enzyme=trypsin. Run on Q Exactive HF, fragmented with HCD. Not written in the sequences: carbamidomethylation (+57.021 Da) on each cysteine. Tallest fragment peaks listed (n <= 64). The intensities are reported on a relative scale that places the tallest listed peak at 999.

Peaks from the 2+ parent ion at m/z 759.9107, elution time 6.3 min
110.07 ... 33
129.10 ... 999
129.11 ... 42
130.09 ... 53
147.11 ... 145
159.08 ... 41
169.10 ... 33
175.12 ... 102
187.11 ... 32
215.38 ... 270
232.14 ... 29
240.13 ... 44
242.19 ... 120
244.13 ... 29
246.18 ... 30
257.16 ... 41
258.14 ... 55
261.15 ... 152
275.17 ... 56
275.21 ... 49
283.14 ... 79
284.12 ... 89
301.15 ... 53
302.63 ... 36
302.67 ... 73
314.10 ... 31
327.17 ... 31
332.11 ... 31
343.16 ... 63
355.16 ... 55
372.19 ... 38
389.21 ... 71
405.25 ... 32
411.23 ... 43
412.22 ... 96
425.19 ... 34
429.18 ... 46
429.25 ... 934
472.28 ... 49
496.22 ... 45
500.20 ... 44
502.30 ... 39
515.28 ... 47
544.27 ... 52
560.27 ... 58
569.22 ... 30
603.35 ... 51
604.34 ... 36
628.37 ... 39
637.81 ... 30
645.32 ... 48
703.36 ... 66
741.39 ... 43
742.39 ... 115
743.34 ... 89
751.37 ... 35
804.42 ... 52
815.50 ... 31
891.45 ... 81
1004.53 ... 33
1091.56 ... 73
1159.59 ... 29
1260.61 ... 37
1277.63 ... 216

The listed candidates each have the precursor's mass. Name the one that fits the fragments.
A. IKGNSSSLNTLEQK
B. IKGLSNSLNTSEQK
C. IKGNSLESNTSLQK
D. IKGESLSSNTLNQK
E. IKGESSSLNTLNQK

IKGESLSSNTLNQK (D). Match counts for b and y ions: 5 for A, 5 for B, 6 for C, 14 for D and 11 for E.

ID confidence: secure
Peak annotations: 129.10 y1-H2O | 130.09 y1-NH3 | 147.11 y1 | 242.19 b2 | 257.16 y2-H2O | 258.14 y2-NH3 | 275.17 y2 | 372.19 y3-NH3 | 389.21 y3 | 502.30 y4 | 515.28 b5 | 603.35 y5 | 628.37 b6 | 703.36 y13 2+ | 804.42 y7 | 891.45 y8 | 1004.53 y9 | 1091.56 y10 | 1260.61 y12-NH3 | 1277.63 y12